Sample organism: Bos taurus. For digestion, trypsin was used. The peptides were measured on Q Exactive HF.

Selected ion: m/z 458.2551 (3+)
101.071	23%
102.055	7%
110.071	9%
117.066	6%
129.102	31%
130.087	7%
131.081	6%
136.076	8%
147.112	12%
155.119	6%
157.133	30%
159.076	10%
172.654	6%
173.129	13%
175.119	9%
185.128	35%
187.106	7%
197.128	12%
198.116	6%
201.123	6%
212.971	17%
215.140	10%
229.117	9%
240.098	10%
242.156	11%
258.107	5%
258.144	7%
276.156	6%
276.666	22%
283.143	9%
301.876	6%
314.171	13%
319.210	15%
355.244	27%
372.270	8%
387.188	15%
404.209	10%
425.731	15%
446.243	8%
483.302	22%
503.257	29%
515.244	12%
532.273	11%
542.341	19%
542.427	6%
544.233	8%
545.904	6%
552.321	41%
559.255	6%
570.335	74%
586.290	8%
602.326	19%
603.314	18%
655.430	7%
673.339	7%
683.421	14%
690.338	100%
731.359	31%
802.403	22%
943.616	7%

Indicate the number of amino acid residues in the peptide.
The peptide is 12 residues long.

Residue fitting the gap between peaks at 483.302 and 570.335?
The gap amounts to 87.033; the matching residue is serine (S) at residue mass 87.032.

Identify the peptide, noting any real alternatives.
RVVQSISAQQEK (confidence 99%)

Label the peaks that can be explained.
690.338 y6; 570.335 b5; 552.321 b5-H2O; 129.102 y1-H2O; 355.244 b3; 101.071 imm Q; 276.666 b5-H2O^2; 483.302 b4; 542.341 a5; 603.314 y5; 387.188 y3-NH3; 683.421 b6; 173.129 SI-CO internal; 147.112 y1; 515.244 y4-NH3; 532.273 y4; 242.156 b4^2; 240.098 QE-H2O internal; 159.076 SA internal; 404.209 y3; 586.290 y5-NH3; 258.144 y2-H2O; 130.087 y1-NH3; 102.055 imm E; 201.123 SI internal; 276.156 y2; 131.081 SA-CO internal; 258.107 QE internal
Probably co-isolated: IAEVGAGGNK, 2+, precursor 458.25. Ions: 185.128 b2; 314.171 b3; 503.257 y6; 602.326 y7; 802.403 y9